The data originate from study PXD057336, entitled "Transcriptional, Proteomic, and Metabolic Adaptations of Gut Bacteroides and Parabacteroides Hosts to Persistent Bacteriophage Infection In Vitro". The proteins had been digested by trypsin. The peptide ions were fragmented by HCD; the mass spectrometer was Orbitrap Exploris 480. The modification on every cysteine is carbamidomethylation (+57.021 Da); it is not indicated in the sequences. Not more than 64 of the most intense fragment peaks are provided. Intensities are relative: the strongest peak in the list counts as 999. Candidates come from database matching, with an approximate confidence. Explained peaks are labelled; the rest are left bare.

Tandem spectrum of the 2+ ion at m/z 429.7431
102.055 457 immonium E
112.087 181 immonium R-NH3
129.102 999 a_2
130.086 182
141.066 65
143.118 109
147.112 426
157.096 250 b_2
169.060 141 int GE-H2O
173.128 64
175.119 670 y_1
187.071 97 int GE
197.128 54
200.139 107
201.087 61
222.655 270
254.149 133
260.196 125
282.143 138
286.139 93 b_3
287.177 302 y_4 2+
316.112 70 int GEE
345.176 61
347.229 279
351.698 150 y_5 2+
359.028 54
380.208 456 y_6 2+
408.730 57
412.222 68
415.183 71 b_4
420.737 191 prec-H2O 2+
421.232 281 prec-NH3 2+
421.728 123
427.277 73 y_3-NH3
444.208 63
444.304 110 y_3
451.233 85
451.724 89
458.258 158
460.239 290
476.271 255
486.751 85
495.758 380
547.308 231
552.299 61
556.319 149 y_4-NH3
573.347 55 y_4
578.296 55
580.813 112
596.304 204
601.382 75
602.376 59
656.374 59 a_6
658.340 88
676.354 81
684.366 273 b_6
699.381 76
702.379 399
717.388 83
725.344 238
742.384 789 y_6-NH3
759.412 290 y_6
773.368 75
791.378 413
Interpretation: VGEEIRR [probable]
Modified residues: none
Molecular formula: C35H63N13O12
Calculated mass: 857.4719 Da
Precursor mass error: -0.3 ppm
Intensity explained: 51%
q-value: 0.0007
Precursor neutral mass: 857.472 Da